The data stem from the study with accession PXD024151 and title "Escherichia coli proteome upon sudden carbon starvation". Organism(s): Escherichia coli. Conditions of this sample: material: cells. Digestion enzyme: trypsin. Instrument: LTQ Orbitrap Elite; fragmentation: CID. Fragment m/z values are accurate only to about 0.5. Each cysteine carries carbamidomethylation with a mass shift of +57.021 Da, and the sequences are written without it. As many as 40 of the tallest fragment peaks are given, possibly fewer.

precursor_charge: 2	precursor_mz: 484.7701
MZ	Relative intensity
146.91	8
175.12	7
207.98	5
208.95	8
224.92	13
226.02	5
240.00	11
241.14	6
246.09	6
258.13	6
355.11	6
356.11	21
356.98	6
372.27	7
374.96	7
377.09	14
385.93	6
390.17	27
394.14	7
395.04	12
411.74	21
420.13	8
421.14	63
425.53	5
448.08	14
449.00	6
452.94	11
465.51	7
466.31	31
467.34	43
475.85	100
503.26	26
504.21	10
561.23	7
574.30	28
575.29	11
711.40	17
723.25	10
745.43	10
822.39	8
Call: EQHAISRK
Conf.: 99%
Next best: none close
PTMs: none
Formula: C40H69N15O13
Theoretical neutral mass: 967.5199 Da
Mass error: +5.9 ppm
Intensity explained: 58%
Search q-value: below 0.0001
Protein match: Poly(A) polymerase I (pcnB, P0ABF3)
Measured neutral mass: 967.526 Da
Peak assignments: 146.91 -> y(1); 240.00 -> b(2)-H2O; 258.13 -> b(2); 356.11 -> y(6)²⁺; 372.27 -> y(3)-H2O; 377.09 -> b(3)-H2O; 390.17 -> y(3); 395.04 -> b(3); 420.13 -> y(7)²⁺; 448.08 -> b(4)-H2O; 449.00 -> b(4)-H2O M+1; 466.31 -> b(4); 475.85 -> precursor-H2O²⁺; 503.26 -> y(4); 504.21 -> y(4) M+1; 561.23 -> b(5)-H2O; 574.30 -> y(5); 575.29 -> y(5) M+1; 711.40 -> y(6)